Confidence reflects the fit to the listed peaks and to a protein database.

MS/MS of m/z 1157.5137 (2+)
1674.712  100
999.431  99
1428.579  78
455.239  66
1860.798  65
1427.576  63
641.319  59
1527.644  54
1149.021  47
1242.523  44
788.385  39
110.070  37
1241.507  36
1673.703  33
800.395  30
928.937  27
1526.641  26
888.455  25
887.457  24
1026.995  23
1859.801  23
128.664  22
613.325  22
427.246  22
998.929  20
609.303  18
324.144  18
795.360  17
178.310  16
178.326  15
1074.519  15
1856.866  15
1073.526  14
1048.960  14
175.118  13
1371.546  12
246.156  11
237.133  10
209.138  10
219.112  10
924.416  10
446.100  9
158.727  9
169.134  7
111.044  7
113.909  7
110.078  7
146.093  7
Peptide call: AFVHWFVGEGMEEGEFSEAR
Posterior probability: 99%
PTMs: none
Error: -1.4 ppm
Explained intensity: 52%
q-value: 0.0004
Observed mass: 2313.013 Da
Peaks accounted for:
1674.712  100 = ?
999.431  99 = ?
1428.579  78 = y13 M+1
455.239  66 = b4
1860.798  65 = ?
1427.576  63 = y13
641.319  59 = b5
1527.644  54 = ?
1149.021  47 = ?
1242.523  44 = ?
788.385  39 = b6
110.070  37 = H immonium
1241.507  36 = y11
1673.703  33 = y15
800.395  30 = ?
928.937  27 = ?
1526.641  26 = y14
888.455  25 = b7 M+1
887.457  24 = b7
1026.995  23 = ?
1859.801  23 = y16
128.664  22 = ?
613.325  22 = a5
427.246  22 = a4
998.929  20 = y17++
609.303  18 = y5
324.144  18 = int. HW
795.360  17 = y7
178.310  16 = ?
178.326  15 = ?
1074.519  15 = ?
1856.866  15 = ?
1073.526  14 = b9
1048.960  14 = ?
175.118  13 = y1
1371.546  12 = ?
246.156  11 = y2
237.133  10 = int. VH
209.138  10 = int. VH-CO
219.112  10 = b2
924.416  10 = y8
446.100  9 = ?
158.727  9 = ?
169.134  7 = ?
111.044  7 = ?
113.909  7 = ?
110.078  7 = ?
146.093  7 = ?

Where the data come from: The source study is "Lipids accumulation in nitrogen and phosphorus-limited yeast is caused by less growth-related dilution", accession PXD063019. Organisms in this study: Yarrowia lipolytica and Rhodotorula toruloides. Sample details: strain: IFO0880; material: cells; method: label-free data-dependent acquisition, Orbitrap Fusion Lumos. Peptides were produced with trypsin as the protease. Peptides were fragmented with HCD.